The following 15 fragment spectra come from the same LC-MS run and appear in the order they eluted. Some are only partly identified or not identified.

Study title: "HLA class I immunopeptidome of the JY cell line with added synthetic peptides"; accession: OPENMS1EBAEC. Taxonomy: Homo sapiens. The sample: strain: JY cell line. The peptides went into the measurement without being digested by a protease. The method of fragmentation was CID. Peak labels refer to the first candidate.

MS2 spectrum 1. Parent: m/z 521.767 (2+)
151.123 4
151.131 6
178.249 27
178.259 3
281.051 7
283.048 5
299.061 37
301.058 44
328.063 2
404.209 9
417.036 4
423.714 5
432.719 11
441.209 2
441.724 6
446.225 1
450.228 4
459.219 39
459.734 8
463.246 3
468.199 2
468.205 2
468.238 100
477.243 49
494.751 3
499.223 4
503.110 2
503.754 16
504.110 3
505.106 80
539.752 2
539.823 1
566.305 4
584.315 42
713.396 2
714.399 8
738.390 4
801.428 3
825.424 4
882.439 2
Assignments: nothing assigned
Best candidate: no confident match

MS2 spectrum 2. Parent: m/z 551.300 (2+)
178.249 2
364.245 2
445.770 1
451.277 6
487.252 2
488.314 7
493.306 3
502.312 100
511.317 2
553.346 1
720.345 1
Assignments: nothing assigned
Best candidate: none found

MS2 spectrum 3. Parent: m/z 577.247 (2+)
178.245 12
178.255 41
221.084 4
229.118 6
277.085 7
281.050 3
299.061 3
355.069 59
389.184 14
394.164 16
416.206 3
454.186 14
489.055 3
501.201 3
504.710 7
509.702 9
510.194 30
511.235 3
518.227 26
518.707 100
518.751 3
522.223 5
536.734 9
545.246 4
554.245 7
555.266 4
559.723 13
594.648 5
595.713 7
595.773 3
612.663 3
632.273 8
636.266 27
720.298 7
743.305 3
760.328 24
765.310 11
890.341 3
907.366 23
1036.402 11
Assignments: 389.184 is b3, 501.201 is b4-NH3, 518.227 is b4, 545.246 is prec-CH4SO²⁺, 636.266 is y7, 720.298 is b6, 765.310 is y8, 1036.402 is b10
Best candidate: M(ox)IQESDCGVGV [high]
Monoisotopic mass: 1152.4791 Da
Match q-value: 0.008

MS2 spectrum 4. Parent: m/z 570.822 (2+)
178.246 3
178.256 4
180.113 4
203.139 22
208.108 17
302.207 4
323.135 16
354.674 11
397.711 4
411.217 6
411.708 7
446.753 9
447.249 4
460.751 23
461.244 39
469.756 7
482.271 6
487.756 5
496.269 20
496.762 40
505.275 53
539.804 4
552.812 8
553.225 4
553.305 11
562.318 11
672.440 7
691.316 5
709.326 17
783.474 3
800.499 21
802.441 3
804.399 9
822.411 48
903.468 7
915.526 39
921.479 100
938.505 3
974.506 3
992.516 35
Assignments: 203.139 is y2, 208.108 is b2-H2O, 302.207 is y3, 323.135 is b3-H2O, 354.674 is b6-H2O²⁺, 411.217 is b7-H2O²⁺, 411.708 is b7-NH3²⁺, 460.751 is b8-H2O²⁺, 461.244 is b8-NH3²⁺, 469.756 is b8²⁺, 496.269 is b9-H2O²⁺, 496.762 is b9-NH3²⁺, 505.275 is b9²⁺, 553.225 is b5-NH3, 672.440 is y6, 709.326 is b6-NH3, 783.474 is y7-NH3, 800.499 is y7, 822.411 is b7-NH3, 915.526 is y8, 921.479 is b8-NH3, 938.505 is b8, 992.516 is b9-NH3
Best candidate: QPDQTRIVAL [very high]
Monoisotopic mass: 1139.6299 Da
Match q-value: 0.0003

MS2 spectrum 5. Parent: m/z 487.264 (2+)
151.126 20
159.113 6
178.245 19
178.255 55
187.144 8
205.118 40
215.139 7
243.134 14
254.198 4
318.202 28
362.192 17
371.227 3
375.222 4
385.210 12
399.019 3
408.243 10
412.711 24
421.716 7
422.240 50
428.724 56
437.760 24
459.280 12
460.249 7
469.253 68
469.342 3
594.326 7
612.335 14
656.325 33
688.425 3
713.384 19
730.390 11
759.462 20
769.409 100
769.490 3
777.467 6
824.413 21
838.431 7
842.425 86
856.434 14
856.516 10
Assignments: 205.118 is y2, 215.139 is a2, 243.134 is b2, 318.202 is y3, 375.222 is y4, 656.325 is b6, 713.384 is y7-H2O, 769.409 is b7, 838.431 is b8-H2O, 856.434 is b8
Best candidate: ELLENGISV [low]; else ELVAENLSV [low]

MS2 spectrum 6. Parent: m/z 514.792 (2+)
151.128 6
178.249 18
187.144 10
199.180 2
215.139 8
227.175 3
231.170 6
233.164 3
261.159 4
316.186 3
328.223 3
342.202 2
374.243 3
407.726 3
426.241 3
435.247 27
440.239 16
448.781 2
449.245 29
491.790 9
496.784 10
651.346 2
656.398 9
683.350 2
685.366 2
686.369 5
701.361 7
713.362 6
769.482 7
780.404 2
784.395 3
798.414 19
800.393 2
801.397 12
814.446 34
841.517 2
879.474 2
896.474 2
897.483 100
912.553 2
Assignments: 187.144 is a2, 199.180 is LL-CO internal, 215.139 is b2, 227.175 is LL internal, 231.170 is y2, 328.223 is b3, 407.726 is y7²⁺, 440.239 is b8-H2O²⁺, 449.245 is b8²⁺, 651.346 is b6, 683.350 is y6-H2O, 701.361 is y6, 780.404 is b7-H2O, 798.414 is b7, 814.446 is y7, 879.474 is b8-H2O, 897.483 is b8
Best candidate: TLLGHEFVL [very high]
Monoisotopic mass: 1027.5702 Da
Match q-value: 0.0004

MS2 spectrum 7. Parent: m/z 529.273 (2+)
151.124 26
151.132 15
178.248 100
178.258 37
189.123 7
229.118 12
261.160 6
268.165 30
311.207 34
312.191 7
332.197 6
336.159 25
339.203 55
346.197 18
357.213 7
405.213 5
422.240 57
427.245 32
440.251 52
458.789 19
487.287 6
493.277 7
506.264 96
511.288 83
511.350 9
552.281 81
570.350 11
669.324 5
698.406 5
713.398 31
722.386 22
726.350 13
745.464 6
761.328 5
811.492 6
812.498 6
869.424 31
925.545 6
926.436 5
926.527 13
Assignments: 189.123 is y2, 261.160 is b2, 332.197 is b3, 336.159 is y3, 405.213 is LAGY internal, 506.264 is y5, 552.281 is b5, 669.324 is y6, 722.386 is b7, 726.350 is y7, 869.424 is b8, 926.436 is b9
Best candidate: FLAGYGIM(ox)GL [very high]
Monoisotopic mass: 1056.5314 Da
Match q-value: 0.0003

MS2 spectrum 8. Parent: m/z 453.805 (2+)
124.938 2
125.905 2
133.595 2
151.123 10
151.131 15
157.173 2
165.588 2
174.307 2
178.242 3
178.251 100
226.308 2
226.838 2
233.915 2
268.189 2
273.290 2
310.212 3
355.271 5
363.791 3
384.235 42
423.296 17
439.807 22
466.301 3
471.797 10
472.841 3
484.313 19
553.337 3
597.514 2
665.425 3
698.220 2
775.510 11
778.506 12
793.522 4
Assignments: 310.212 is b3, 423.296 is b4, 484.313 is y5, 793.522 is y8
Best candidate: LPVIVGPLV [low]; else LPVLALPAL [very low]; else PVLLLPAAL [very low]

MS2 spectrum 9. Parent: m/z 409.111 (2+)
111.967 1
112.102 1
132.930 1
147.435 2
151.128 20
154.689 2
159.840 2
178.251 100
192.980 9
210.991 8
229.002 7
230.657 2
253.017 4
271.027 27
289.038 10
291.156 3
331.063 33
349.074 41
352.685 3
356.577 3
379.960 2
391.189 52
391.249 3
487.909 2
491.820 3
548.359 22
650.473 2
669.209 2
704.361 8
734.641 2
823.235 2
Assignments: nothing assigned
Best candidate: unknown

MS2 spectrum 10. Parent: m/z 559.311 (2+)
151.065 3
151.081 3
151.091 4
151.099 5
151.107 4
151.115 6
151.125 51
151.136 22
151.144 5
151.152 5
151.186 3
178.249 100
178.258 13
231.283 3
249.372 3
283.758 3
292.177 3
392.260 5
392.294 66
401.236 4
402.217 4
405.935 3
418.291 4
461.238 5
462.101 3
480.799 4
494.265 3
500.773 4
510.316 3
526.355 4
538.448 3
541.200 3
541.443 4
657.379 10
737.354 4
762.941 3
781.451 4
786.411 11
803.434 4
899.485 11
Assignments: 461.238 is b4, 657.379 is y6, 786.411 is b7, 899.485 is b8
Best candidate: FALEPIDITV [moderate]

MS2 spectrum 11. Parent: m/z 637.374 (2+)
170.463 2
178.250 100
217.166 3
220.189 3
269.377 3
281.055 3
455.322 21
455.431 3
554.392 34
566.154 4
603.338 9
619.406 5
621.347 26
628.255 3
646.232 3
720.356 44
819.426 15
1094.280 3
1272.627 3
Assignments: nothing assigned
Best candidate: no confident match

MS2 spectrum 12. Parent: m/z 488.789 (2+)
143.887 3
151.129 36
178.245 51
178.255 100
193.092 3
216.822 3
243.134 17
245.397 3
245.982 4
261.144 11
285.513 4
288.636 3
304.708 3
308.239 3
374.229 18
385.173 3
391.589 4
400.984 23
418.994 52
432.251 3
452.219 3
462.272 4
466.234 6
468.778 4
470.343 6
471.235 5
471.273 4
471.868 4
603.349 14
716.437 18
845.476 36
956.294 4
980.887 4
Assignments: nothing assigned
Best candidate: unknown

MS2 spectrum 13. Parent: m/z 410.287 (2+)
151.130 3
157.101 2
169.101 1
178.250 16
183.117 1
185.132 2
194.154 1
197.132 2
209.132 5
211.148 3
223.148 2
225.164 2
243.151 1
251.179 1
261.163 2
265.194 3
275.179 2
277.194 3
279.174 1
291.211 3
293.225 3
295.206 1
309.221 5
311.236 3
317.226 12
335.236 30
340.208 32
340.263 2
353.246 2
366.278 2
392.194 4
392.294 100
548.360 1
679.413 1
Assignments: nothing assigned
Best candidate: none found

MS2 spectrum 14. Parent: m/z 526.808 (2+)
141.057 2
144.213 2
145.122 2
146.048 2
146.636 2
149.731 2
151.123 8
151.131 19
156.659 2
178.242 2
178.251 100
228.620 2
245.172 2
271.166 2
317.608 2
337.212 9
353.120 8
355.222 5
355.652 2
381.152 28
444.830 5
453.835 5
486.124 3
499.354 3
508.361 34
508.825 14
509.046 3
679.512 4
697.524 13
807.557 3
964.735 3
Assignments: nothing assigned
Best candidate: no peptide assigned

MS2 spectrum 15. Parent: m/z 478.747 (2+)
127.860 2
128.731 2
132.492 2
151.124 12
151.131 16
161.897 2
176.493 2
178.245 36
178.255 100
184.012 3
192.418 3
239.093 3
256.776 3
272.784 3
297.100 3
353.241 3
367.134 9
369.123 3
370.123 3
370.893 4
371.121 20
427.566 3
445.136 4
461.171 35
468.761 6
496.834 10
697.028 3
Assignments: nothing assigned
Best candidate: no reliable match